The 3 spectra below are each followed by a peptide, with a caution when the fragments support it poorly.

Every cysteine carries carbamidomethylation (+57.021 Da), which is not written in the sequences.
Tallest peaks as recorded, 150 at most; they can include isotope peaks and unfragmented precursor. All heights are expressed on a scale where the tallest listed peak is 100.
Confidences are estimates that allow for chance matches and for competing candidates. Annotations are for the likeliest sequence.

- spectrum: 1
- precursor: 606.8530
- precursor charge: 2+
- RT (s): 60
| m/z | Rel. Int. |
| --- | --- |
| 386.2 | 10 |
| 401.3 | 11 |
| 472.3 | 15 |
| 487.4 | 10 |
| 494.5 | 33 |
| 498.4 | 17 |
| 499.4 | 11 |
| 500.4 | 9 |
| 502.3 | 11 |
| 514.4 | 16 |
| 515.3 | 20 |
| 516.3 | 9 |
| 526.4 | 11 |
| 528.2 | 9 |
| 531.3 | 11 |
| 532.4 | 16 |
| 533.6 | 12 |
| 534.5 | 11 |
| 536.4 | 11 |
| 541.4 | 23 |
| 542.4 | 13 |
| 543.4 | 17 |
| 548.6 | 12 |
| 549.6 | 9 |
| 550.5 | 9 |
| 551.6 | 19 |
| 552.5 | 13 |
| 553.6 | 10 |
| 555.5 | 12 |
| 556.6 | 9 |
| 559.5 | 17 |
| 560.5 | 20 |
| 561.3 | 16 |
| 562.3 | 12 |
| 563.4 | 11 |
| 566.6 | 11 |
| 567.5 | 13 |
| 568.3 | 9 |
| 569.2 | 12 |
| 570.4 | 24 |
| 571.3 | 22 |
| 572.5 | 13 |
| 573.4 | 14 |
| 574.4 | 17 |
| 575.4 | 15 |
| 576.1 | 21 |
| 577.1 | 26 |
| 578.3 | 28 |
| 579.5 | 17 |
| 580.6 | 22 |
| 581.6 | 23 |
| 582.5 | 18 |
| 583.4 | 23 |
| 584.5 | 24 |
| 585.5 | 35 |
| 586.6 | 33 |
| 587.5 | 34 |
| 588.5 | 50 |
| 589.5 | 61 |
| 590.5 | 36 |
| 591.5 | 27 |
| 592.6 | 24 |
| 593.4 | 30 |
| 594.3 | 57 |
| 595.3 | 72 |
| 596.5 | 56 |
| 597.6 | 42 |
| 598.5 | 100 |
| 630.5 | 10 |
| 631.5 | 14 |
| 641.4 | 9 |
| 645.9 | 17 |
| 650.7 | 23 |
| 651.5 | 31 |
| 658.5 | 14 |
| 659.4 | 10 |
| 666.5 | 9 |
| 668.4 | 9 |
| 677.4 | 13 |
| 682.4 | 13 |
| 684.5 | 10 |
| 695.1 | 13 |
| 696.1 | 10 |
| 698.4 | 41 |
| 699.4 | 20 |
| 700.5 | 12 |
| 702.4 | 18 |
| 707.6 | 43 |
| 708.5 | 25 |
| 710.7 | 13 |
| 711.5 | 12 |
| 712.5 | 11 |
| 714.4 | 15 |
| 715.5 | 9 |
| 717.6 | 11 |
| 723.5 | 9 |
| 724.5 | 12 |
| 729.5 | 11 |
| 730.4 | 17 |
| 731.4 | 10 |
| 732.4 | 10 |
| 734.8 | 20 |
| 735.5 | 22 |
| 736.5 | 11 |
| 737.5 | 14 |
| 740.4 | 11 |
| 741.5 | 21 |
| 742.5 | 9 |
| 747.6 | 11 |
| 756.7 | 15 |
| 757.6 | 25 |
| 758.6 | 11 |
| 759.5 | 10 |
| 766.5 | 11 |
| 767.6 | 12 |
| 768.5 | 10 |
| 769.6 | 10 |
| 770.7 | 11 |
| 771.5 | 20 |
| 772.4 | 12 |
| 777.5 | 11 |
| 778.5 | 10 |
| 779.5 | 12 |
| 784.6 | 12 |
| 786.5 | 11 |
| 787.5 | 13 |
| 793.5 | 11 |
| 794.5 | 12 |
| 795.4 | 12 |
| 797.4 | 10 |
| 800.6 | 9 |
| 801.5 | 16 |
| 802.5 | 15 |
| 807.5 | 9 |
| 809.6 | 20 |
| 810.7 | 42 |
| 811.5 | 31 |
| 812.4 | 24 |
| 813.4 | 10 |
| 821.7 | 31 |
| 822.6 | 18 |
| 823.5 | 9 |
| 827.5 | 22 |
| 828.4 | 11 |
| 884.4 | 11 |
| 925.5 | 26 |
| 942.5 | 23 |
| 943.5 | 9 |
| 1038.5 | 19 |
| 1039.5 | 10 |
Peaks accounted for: 698.4 -> y6 | 585.5 -> y5 | 942.5 -> y8 | 827.5 -> y7 | 699.4 -> y6 M+1 | 515.3 -> b4 | 1038.5 -> b9 | 472.3 -> y4 | 828.4 -> y7 M+1 | 401.3 -> y3 | 386.2 -> b3 | 1039.5 -> b9 M+1 | 943.5 -> y8 M+1 | 516.3 -> b4 M+1
Assignment: NRDELLALIR, medium / NREDLLALIR, very low
Different peptides fit this precursor.
Precursor neutral mass: 1211.691 Da

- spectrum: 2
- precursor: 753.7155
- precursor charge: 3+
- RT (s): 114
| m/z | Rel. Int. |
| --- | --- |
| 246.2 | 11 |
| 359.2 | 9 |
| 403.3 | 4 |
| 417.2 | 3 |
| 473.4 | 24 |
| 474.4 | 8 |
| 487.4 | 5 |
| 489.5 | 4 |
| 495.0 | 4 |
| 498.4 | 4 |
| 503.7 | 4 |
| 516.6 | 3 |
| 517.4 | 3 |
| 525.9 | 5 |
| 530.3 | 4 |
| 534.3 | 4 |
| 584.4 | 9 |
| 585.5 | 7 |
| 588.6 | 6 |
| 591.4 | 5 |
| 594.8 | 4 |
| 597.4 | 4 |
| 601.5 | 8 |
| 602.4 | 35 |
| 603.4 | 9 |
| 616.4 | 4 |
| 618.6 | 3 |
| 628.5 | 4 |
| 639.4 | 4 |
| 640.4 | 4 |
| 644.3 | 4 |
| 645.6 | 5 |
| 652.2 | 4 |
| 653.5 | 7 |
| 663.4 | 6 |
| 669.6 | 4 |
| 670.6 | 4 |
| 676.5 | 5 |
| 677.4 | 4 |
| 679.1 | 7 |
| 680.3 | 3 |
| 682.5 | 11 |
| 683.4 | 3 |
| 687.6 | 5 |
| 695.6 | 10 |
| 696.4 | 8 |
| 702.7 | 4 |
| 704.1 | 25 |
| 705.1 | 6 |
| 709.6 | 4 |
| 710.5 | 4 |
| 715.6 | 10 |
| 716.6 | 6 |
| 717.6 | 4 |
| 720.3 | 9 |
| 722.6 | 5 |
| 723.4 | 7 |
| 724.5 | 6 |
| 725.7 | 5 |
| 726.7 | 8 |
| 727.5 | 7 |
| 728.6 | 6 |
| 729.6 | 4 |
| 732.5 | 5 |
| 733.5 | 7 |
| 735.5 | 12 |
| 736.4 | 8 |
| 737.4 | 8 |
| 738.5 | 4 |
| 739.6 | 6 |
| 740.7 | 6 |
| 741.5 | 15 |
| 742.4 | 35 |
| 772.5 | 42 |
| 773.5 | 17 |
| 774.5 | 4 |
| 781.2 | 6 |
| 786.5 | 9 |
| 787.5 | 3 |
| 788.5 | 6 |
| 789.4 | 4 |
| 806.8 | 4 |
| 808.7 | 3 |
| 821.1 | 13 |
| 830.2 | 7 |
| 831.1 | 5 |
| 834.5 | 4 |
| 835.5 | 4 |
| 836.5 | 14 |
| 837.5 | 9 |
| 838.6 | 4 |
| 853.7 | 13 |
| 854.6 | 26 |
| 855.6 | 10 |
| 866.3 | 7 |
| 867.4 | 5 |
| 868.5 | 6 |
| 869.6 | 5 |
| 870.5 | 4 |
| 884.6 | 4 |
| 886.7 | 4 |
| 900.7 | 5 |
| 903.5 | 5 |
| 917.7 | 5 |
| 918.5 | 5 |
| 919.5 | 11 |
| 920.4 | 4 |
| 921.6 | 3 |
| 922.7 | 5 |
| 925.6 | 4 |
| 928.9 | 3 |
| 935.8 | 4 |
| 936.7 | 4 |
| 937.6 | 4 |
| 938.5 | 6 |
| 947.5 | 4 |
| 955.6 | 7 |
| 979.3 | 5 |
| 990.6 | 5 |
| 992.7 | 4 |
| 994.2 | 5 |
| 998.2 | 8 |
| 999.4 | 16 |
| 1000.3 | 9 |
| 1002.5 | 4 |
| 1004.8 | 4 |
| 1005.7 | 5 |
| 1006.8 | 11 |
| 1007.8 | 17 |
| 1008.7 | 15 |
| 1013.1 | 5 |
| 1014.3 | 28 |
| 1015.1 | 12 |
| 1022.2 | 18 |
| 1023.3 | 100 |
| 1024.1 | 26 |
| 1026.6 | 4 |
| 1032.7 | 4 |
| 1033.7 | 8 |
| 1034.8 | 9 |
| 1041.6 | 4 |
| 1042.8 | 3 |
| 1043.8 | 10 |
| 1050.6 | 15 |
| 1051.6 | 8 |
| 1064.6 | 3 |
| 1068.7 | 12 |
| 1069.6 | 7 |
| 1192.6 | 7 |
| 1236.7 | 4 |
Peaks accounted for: nothing assigned
Assignment: no confident match
Precursor neutral mass: 2258.125 Da

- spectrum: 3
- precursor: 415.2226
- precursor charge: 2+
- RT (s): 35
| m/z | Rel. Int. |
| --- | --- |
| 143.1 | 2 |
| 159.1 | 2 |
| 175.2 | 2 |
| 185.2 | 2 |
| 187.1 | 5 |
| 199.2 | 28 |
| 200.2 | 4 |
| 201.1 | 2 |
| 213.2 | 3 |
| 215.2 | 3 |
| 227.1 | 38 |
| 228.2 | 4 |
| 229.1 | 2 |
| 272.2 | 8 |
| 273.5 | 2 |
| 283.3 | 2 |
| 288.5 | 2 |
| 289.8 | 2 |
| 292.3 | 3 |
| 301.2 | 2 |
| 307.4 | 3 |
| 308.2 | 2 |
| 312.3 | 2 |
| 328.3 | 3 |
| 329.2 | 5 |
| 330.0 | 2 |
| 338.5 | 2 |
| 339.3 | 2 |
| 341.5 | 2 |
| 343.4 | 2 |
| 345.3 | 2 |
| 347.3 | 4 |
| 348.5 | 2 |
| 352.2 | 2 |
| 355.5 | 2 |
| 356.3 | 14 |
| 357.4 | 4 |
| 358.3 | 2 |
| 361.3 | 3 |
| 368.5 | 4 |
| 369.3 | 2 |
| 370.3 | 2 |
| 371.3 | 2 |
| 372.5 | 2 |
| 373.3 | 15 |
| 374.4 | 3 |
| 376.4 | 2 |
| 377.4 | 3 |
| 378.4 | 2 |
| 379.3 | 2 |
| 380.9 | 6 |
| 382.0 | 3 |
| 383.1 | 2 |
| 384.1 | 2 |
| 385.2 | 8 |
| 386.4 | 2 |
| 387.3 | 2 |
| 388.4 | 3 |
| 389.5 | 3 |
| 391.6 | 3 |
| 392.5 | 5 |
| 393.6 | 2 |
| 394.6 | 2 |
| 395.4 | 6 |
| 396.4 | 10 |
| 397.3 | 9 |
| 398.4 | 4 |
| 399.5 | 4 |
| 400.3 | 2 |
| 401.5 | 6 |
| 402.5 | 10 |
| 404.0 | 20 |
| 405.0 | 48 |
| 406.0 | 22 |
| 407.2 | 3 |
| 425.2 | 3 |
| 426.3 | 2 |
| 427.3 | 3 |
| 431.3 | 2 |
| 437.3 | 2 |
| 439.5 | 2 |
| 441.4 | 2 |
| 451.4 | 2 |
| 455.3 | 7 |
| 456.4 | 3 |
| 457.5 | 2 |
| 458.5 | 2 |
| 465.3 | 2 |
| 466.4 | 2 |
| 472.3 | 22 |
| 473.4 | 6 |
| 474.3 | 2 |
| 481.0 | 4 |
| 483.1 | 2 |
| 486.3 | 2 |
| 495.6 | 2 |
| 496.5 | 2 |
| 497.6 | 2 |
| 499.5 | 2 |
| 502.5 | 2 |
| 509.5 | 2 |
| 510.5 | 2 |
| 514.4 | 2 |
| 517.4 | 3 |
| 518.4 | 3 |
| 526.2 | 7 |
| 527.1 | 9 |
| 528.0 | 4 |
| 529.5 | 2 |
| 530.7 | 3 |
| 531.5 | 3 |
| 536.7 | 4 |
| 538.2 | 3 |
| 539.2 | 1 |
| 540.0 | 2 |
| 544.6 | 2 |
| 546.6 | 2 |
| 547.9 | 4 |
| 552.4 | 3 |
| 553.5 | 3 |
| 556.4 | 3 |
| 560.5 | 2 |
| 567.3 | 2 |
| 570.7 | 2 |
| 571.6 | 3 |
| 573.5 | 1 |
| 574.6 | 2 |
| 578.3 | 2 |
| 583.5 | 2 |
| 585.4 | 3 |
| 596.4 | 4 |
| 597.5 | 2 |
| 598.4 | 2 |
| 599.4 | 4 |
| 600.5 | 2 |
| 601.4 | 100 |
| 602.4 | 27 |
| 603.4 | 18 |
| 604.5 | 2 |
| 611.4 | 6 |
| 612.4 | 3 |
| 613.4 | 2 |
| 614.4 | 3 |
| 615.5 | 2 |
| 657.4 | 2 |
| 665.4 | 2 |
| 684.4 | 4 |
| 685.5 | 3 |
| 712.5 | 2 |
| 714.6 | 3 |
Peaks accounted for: nothing assigned
Assignment: unknown
Precursor neutral mass: 828.431 Da

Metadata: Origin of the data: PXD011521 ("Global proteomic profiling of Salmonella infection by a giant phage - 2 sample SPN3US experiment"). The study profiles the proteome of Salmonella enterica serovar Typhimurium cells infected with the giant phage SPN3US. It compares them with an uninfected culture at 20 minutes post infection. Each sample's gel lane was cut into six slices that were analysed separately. Cells pelleted and boiled in SDS buffer; SDS-PAGE with six gel slices per lane; TCEP reduction, iodoacetamide alkylation, trypsin digestion; label-free HPLC-ESI-MS/MS on an LTQ Orbitrap Velos Pro. Protease: trypsin. The instrument in this experiment was LTQ Orbitrap Velos. Low-resolution MS/MS; allow 0.5 m/z on fragment masses.